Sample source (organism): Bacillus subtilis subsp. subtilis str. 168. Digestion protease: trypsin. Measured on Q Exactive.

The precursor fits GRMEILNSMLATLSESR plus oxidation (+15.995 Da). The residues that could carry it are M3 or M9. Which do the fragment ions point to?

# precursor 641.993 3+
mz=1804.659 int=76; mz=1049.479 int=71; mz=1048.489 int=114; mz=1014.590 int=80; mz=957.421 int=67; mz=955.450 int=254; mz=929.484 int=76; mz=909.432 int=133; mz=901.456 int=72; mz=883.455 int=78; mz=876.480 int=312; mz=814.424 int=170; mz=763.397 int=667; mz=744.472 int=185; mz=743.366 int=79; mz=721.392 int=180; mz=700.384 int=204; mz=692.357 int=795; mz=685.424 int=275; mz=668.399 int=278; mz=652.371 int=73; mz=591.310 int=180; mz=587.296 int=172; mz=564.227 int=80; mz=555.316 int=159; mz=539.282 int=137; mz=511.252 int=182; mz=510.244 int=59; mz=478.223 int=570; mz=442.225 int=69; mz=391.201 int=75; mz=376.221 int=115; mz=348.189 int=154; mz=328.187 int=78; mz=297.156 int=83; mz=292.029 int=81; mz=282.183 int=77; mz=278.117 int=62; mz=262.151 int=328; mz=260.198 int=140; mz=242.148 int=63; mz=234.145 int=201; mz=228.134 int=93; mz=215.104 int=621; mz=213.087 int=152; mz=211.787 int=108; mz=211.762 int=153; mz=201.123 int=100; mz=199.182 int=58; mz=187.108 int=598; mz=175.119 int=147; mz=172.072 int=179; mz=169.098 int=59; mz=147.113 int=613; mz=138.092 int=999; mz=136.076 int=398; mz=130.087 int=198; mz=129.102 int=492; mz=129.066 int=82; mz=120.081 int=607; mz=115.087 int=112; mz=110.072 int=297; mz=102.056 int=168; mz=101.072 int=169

The peptide is GRMEILNSM[+15.9949]LATLSESR, with the modification on M9. The ions b5 at 587.296, b6 at 700.384 and b7 at 814.424 fit M9 and not M3.

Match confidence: secure
Peak identities: 175.12 y1 +R; 262.15 y2 +S; 478.22 y4 +SE; 591.31 y5 +L; 692.36 y6 +T; 763.40 y7 +A; 876.48 y8 +L; 587.30 b5; 700.38 b6 +L; 814.42 b7 +N; 901.46 b8 +S; 1048.49 b9 +M[+15.9949]; 442.23 b8-18(2+); 102.06 imm. E